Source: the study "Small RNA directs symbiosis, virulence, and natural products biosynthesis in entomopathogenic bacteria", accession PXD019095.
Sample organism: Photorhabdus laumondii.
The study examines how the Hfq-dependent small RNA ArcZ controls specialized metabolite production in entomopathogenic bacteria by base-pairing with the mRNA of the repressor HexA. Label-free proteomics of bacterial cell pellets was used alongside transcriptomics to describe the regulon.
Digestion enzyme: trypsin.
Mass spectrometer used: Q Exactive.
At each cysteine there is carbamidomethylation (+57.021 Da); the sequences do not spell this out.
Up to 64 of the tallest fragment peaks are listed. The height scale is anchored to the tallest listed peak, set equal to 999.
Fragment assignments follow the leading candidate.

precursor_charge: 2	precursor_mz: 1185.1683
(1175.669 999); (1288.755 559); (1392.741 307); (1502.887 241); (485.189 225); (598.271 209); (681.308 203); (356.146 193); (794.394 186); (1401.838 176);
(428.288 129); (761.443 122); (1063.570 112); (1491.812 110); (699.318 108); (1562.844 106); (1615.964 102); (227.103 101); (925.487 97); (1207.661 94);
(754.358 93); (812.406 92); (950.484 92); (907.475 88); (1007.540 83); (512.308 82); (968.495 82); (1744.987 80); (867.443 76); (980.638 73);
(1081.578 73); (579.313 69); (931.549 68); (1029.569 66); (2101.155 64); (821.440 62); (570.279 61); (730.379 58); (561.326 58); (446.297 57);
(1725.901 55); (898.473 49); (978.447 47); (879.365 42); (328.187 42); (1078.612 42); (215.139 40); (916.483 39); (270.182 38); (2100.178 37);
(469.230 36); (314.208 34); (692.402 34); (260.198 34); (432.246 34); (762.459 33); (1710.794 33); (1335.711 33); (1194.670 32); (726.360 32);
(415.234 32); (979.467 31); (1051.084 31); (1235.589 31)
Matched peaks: y2 at 260.20; y4 at 446.30; y5 at 561.33; y7 at 761.44; y9 at 931.55; y10 at 1078.61; y11 at 1175.67; y12 at 1288.76; y13 at 1401.84; y14 at 1502.89; y15 at 1615.96; b3 at 270.18; b7 at 754.36; b8 at 867.44; b9 at 968.50; b10 at 1081.58; b11 at 1194.67; y4-H2O at 428.29; b9-H2O at 950.48; b10-H2O at 1063.57; a7 at 726.36; int(LT) at 215.14; int(PE) at 227.10; int(ISI) at 314.21; int(PEE) at 356.15; int(LPFG) at 415.23; int(LPEE) at 469.23; int(PEEE) at 485.19; int(PEEEL) at 598.27; int(PEEELT) at 699.32
Peptide matches:
1) GVLPEEELTILPFGISIDSVIK	99%
Precursor mass error: +3.3 ppm
Bond coverage: 12 of 21
Organism: Photorhabdus laumondii
Another precursor seems to contribute: LSEGEEYAVGQSISVEIFADVK/2 at m/z 1185.59, with y4 at 432.25; y5 at 579.31; y6 at 692.40; y7 at 821.44; b8 at 879.37; b9 at 978.45; y9 at 1007.54; y11 at 1207.66; y12 at 1335.71; y13 at 1392.74; y14 at 1491.81; y15 at 1562.84; y16 at 1725.90